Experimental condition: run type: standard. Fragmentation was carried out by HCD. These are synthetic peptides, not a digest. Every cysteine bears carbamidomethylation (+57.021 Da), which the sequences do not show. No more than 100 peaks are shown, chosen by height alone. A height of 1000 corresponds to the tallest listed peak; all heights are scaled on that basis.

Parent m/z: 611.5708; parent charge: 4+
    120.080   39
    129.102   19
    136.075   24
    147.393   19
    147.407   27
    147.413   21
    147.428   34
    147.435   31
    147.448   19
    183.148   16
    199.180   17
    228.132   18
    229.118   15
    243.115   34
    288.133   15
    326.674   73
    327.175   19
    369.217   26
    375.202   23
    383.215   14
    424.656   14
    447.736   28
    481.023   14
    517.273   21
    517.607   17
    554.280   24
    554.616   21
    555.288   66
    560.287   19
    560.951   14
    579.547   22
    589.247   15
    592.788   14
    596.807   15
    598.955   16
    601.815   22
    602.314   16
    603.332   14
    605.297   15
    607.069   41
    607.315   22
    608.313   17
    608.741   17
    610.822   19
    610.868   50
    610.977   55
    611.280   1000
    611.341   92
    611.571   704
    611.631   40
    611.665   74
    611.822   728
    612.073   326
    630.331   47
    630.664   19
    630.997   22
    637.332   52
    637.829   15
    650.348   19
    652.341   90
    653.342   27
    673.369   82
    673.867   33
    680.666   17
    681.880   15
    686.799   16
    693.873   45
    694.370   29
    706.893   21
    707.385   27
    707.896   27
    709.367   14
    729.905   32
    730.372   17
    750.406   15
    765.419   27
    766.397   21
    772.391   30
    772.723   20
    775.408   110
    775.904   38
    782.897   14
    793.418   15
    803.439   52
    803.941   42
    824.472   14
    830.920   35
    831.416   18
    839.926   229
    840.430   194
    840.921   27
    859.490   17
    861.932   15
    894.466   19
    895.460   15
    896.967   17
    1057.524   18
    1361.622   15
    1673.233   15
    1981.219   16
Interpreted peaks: 603.332 [y4]; 766.397 [y5 +Y]; 601.815 [y8(2+) +HWL]; 637.332 [y9(2+) +A]; 693.873 [y10(2+) +L]; 775.408 [y11(2+) +Y]; 517.273 [y11(3+)]; 839.926 [y12(2+) +E]; 560.287 [y12(3+)]; 630.331 [y14(3+) +PI]; 555.288 [b5]; 652.341 [b6 +P]; 326.674 [b6(2+)]; 765.419 [b7 +I]; 383.215 [b7(2+)]; 894.466 [b8 +E]; 447.736 [b8(2+)]; 1057.524 [b9 +Y]; 782.897 [b13(2+)]; 129.102 [y1-H2O]; 120.080 [b2-NH3(2+)]; 830.920 [b14-NH3(2+)]; 607.069 [prec-H2O(4+)]; 607.315 [prec-NH3(4+)]; 611.571 [prec(4+)]; 136.075 [immonium Y]; 327.175 [b6(2+) 13C]; 517.607 [y11(3+) 13C]; 602.314 [y8(2+) 13C]; 611.822 [prec(4+) 13C]; 612.073 [prec(4+) 13C2]; 630.664 [y14(3+) 13C]; 630.997 [y14(3+) 13C2]; 637.829 [y9(2+) 13C]; 653.342 [b6 13C]; 694.370 [y10(2+) 13C]; 775.904 [y11(2+) 13C]; 831.416 [b14-NH3(2+) 13C]; 840.430 [y12(2+) 13C]
Possible peptides:
  VRPSDPIEYLAHWLYHYRK - 0.99
Formula: C116H167N31O28
Mass error: -2.3 ppm
Explained intensity: 57%
Observed mass: 2442.254 Da
Residues whose order the peaks leave open: V1-D5, H12-W13, H16-K19